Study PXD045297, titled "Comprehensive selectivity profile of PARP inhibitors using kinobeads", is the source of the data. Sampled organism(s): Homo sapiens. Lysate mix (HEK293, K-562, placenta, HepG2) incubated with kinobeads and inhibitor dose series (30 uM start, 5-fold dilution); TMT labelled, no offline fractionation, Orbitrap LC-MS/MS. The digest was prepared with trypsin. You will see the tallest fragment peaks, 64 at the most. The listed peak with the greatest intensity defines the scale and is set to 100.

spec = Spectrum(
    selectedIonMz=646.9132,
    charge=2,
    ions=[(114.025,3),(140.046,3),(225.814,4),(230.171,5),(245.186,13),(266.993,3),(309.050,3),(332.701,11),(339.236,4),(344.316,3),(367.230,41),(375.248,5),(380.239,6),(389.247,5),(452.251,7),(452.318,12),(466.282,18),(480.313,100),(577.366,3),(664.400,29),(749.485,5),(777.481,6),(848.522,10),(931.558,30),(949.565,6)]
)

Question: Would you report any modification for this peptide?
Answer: Yes, it carries a TMT 6/10/11-plex tag on the N-terminus.

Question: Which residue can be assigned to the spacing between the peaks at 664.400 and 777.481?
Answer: The residue mass of leucine or isoleucine (L/I) is 113.084, which matches the gap of 113.081.

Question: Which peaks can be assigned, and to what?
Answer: 480.313: b(2) | 367.230: b(1) | 931.558: b(7)-H2O | 664.400: b(4) | 466.282: b(7)-H2O²⁺ | 245.186: y(2) | 452.318: a(2) | 848.522: b(6) | 777.481: b(5) | 949.565: b(7) | 380.239: b(5)-H2O²⁺ | 230.171: intact tag | 389.247: b(5)²⁺ | 749.485: a(5) | 339.236: a(1) | 577.366: b(3)

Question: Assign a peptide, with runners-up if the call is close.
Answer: (+229.16)-HIPSLATVIL, 99%

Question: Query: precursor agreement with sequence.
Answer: Compared with the calculated m/z (646.9106), the error amounts to +4.0 ppm.

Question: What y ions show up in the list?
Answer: y2.

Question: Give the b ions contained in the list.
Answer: b1, b2, b3, b4, b5, b6 and b7.

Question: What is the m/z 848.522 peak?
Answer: The ion b(6) gives the peak at m/z 848.522; it corresponds to the first 6 residues (HIPSLA), charge 1+.